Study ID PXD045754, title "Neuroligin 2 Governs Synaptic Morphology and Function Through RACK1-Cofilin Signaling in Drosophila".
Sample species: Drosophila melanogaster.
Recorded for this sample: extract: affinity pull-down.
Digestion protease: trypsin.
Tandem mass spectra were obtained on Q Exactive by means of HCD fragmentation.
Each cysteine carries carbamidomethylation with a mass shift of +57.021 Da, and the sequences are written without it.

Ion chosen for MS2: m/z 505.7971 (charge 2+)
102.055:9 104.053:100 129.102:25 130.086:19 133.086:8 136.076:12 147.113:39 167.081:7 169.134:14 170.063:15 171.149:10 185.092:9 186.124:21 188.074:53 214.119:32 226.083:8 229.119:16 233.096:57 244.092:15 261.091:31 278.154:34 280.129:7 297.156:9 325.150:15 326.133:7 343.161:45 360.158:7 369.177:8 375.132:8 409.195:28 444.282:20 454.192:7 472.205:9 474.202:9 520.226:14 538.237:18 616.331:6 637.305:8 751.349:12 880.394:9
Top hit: VVPVGDPSLK (confidence 0.90)
Theoretical neutral mass: 1009.5808 Da
Matched intensity: 15%
Backbone bonds with an ion: 3 of 9
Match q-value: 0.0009
Matched peaks: y1-H2O at 129.102 | y1-NH3 at 130.086 | y1 at 147.113 | a2 at 171.149 | y4 at 444.282 | y6 at 616.331
Probably co-isolated: MENVEMMK (2+, m/z 506.22): b2 at 261.091 | y2 at 278.154 | b3 at 375.132 | y3 at 409.195 | b4 at 474.202 | y4 at 538.237 | y5 at 637.305 | y6 at 751.349 | y7 at 880.394